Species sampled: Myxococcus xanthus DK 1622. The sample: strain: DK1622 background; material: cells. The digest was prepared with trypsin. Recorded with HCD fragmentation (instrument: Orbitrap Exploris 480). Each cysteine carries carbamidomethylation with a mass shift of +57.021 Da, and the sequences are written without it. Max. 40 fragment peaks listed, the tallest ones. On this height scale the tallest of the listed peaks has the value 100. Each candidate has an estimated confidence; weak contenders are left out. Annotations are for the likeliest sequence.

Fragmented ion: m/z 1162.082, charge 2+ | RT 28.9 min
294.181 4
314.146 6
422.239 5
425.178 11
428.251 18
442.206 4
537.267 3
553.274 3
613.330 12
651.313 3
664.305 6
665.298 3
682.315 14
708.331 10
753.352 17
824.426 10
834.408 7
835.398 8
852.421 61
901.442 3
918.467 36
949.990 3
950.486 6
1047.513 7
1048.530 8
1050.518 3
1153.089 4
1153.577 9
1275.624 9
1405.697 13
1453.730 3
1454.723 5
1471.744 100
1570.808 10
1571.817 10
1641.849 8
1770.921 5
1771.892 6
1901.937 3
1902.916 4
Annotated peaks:
294.181  y2
314.146  int QGQ
422.239  y3
425.178  b4
428.251  int KEAV
537.267  y4
553.274  b5
651.313  y5
664.305  b6-H2O
682.315  b6
708.331  y6
753.352  b7
824.426  a8
834.408  b8-H2O
835.398  b8-NH3
852.421  b8
901.442  y8-NH3
918.467  y8
949.990  y17++
950.486  y17++ iso1
1047.513  y9
1153.089  p-H2O++
1153.577  p-NH3++
1275.624  y11
1405.697  b13
1453.730  y13-H2O
1454.723  y13-NH3
1471.744  y13
1570.808  y14
1571.817  y14 iso1
1641.849  y15
1901.937  b18
Putative peptide: (pyro)-QQGQKEAVPVDLEPLGNDQFK 99%
Mods: cyclisation to pyroglutamate on the N-terminus
Calculated monoisotopic mass: 2322.1492 Da
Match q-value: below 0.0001
Protein match: Biotin/lipoic acid binding domain protein (MXAN_1110, Q1DDA3)
Protein positions: 7-27
Organism: Myxococcus xanthus
Measured neutral mass: 2322.149 Da